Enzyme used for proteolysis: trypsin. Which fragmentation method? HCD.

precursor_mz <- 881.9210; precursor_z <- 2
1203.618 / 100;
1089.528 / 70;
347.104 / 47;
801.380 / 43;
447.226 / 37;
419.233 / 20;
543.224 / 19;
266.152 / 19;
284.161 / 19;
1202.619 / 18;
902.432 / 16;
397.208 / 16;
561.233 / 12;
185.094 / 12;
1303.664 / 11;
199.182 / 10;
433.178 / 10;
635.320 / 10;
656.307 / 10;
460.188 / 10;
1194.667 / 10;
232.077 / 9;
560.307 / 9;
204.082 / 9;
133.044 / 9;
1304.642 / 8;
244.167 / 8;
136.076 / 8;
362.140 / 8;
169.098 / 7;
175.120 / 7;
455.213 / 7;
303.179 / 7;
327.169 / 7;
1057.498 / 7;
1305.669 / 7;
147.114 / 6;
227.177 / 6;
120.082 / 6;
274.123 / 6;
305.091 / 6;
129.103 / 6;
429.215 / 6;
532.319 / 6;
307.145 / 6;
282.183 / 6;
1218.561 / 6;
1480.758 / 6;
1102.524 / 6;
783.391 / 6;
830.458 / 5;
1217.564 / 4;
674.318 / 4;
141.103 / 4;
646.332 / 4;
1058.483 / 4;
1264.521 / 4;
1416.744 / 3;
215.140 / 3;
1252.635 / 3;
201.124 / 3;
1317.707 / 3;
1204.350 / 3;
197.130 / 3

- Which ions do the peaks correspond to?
  y1-H2O (129.10), a1 (133.04), y1 (147.11), a2 (204.08), b2 (232.08), y2 (307.15), b3 (347.10), internal LPED (455.21), b4 (460.19), b5-H2O (543.22), b5 (561.23), y5 (635.32), b6-H2O (656.31), b6 (674.32), y9 (1089.53), y10 (1202.62), y11 (1303.66), y12 (1416.74)

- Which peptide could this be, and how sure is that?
  1. C[Carbamidomethyl]ADLTLPEDISQLC[Carbamidomethyl]K, 0.90

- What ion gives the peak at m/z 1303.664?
  mz=1303.664; ion=y11; description=the last 11 residues (TLPEDISQLCK), charge 1+

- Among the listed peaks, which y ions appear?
  y1, y2, y5, y9, y10, y11 and y12.

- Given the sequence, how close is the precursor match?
  m/z calculated: 881.9211. Resulting error: -0.2 ppm.